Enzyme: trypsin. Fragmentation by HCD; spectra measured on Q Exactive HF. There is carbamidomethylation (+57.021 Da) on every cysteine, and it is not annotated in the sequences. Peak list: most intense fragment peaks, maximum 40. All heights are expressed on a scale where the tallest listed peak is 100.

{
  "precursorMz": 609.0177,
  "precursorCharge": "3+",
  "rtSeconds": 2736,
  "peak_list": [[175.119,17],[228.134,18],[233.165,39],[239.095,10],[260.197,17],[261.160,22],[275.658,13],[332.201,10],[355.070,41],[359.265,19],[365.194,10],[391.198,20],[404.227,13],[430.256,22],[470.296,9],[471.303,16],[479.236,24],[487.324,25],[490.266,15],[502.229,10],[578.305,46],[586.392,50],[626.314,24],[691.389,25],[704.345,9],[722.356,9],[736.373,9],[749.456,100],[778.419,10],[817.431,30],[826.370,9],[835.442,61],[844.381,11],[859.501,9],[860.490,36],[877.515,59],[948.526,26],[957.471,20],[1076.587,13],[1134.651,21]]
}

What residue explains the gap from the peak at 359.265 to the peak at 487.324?
Peak-to-peak difference 128.059; matches glutamine (Q), residue mass 128.059.

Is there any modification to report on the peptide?
No, none.

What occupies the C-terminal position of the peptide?
Residue: lysine (K).

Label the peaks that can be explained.
260.197 is y2+, 359.265 is y3+, 487.324 is y4+, 586.392 is y5+, 749.456 is y6+, 877.515 is y7+, 1134.651 is y10+, 228.134 is b2+, 365.194 is b3+, 479.236 is b4+, 578.305 is b5+, 691.389 is b6+, 778.419 is b7+, 835.442 is b8+, 948.526 is b9+, 1076.587 is b10+, 470.296 is y4-NH3+, 860.490 is y7-NH3+, 817.431 is b8-H2O+, 391.198 is int. QYV, 490.266 is int. YVQV

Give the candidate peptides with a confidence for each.
VQHNVLSGLQYVQVIK
Probability correct: 0.99
Other candidates: none in contention

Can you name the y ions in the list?
y2, y3, y4, y5, y6, y7 and y10.

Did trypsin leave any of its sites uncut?
It has none.

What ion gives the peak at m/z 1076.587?
The ion at m/z 1076.587 is b10+, corresponding to the first 10 residues (VQHNVLSGLQ), charge 1+.

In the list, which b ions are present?
b2, b3, b4, b5, b6, b7, b8, b9 and b10.